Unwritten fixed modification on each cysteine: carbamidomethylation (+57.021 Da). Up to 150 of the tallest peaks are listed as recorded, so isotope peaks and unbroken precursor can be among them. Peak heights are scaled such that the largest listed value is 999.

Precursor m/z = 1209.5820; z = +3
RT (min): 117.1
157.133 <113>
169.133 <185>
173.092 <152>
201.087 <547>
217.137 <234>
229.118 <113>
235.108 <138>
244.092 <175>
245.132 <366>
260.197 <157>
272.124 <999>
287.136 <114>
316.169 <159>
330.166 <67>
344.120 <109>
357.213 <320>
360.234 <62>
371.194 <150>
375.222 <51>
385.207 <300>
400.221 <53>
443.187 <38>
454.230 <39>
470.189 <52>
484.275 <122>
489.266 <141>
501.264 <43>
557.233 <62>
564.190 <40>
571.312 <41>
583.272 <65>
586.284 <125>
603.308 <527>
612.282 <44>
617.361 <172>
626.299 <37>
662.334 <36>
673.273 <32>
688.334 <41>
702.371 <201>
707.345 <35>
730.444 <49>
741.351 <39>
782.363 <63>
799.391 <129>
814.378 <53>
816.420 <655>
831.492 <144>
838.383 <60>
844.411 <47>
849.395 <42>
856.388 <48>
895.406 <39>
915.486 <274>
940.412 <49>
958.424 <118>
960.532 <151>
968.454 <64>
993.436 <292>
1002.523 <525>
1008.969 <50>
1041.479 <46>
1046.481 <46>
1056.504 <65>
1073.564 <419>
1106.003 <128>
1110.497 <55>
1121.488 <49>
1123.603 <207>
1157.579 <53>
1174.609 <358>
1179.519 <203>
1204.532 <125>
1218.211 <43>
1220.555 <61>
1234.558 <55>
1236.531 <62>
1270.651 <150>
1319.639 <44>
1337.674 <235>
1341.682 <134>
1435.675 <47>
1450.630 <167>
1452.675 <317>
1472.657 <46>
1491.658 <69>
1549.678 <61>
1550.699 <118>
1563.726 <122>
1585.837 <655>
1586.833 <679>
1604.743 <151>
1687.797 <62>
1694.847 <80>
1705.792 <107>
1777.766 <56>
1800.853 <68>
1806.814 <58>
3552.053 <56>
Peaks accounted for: 260.197 y2 +LK, 375.222 y3 +D, 489.266 y4 +N, 603.308 y5 +N, 702.371 y6 +V, 816.420 y7 +N, 915.486 y8 +V, 1002.523 y9 +S, 1073.564 y10 +A, 1174.609 y11 +T, 1337.674 y12 +Y, 201.087 b2 +AE, 272.124 b3 +A, 385.207 b4 +I, 484.275 b5 +V, 571.312 b6 +S, 1491.658 b14, 1604.743 b15 +I, 1705.792 b16 +T, 357.213 y3-18, 586.284 y5-17, 799.391 y7-17, 1157.579 y11-17, 1435.675 y13-17, 1563.726 y14-17, 782.363 y14-17^2, 1687.797 b16-18, 1800.853 b17-18, 173.092 a2, 229.118 DI internal, 244.092 QD internal, 330.166 DIT internal, 344.120 NND internal, 400.221 SVNV internal, 443.187 VNND internal
Possible identities:
  AEAIVSESTSYTHDITIDLQDYTASVNVNNDLK 99%
Modifications: none; Calculated mass: 3625.7271 Da; Precursor error: -0.8 ppm; Share of listed intensity explained: 51%; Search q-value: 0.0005; Source protein: Apolipoprotein B-100 isoform X1 (apobb.1, A0A1S3M8X5); Location: 1676-1708; Species: Salmo salar; Measured neutral mass: 3625.724 Da; Order taken from the database: A1-E2, E7-D14, I17-D21, L32-K33

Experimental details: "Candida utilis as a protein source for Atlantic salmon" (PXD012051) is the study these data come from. The sample was obtained from Salmo salar. Recorded for this sample: material: blood plasma. Enzyme used for proteolysis: trypsin. Analysis was carried out on Q Exactive.